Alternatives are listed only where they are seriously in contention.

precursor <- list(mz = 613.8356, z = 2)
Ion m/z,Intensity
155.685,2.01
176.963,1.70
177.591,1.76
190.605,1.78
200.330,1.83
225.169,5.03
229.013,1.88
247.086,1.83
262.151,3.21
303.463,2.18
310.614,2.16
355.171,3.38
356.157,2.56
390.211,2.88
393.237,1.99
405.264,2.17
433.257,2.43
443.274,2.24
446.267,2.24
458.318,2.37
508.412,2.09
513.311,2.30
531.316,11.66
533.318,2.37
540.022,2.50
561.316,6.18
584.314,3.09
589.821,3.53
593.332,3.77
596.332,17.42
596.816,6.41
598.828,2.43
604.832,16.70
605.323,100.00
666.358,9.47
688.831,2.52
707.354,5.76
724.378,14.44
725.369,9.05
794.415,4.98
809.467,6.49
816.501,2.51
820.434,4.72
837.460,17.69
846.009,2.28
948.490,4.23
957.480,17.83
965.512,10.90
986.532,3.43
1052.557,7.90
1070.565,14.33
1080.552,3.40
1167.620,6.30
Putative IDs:
1) RIYQYIQSR [99%]
Mods: none | Mass error: -0.1 ppm | Bonds covered: 8 of 8 | Neutral mass: 1225.657 Da
Peak labels:
- y2, 262.151
- y3, 390.211
- y5, 666.358
- y6, 794.415
- y7, 957.480
- y8, 1070.565
- b3, 433.257
- b4, 561.316
- b5, 724.378
- b6, 837.460
- b7, 965.512
- b8, 1052.557
- b5-NH3, 707.354
- b6-NH3, 820.434
- b7-NH3, 948.490
- a3, 405.264
- a4, 533.318
- a6, 809.467
- precursor-H2O++, 604.832
- precursor-NH3++, 605.323

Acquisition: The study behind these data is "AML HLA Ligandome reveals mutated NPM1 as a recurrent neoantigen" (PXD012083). The sample derives from Homo sapiens. Conditions of this sample: material: peripheral blood mononuclear cells; clinical group: acute myeloid leukemia; extract: HLA-bound peptides (immunoprecipitation). Undigested sample; no protease applied. Precursors were fragmented using CID.